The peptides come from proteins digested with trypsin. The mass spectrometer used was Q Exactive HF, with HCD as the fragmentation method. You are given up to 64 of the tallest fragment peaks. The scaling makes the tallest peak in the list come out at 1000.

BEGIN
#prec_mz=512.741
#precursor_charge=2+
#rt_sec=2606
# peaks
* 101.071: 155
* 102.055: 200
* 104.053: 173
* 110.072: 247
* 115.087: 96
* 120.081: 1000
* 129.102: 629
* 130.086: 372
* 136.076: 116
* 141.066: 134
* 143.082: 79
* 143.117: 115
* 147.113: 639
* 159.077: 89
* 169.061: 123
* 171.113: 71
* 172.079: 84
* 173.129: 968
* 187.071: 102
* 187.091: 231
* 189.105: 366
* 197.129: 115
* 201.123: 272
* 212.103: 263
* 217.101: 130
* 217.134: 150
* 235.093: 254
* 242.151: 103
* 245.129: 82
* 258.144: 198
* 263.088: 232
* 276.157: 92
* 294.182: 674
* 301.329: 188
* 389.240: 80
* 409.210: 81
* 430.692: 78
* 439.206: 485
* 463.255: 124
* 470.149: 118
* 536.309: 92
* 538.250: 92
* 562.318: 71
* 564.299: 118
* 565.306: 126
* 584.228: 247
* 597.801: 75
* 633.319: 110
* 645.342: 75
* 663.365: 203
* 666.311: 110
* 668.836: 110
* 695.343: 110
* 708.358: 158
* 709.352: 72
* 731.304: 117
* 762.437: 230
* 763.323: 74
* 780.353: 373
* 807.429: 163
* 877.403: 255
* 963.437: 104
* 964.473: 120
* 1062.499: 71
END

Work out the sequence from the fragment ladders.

The uncharged mass of the precursor at m/z 512.741 (2+) is 1023.467 Da.

y ladder (C-terminus first), start = water + proton (19.018):
y1 147.113: +128.095 = K
y2 294.182: +147.069 = F
y3 409.210: +115.028 = D
y4 538.250: +129.040 = E
y5 666.311: +128.061 = Q
y6 780.353: +114.042 = N
y7 877.403: +97.050 = P
What remains between the final y ion and the whole peptide (MH+)? 147.07 = F

Starting from a proton (1.007), the b series reads from the N-terminus:
b2 245.129: +244.122 = a mass that would fit F + P, or L/I + M
b? 731.304: +486.175 = an unread stretch
MH+ less water exceeds the last b ion by 275.16, corresponding to a mass that would fit F + K

So the match is FPNQEDFK, and its mass works out to 1023.466 Da.

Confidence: 0.99
Labelled peaks: imm. F 120.081 | y2 294.182 | y1 147.113 | y1-H2O 129.102 | y7^2 439.206 | y6 780.353 | y1-NH3 130.086 | y7 877.403 | int. PNQED 584.228 | imm. E 102.055 | imm. Q 101.071 | a2 217.134 | b6 731.304 | y5 666.311 | y4 538.250 | b2 245.129 | y3 409.210 | y7-NH3^2 430.692 | y6-NH3 763.323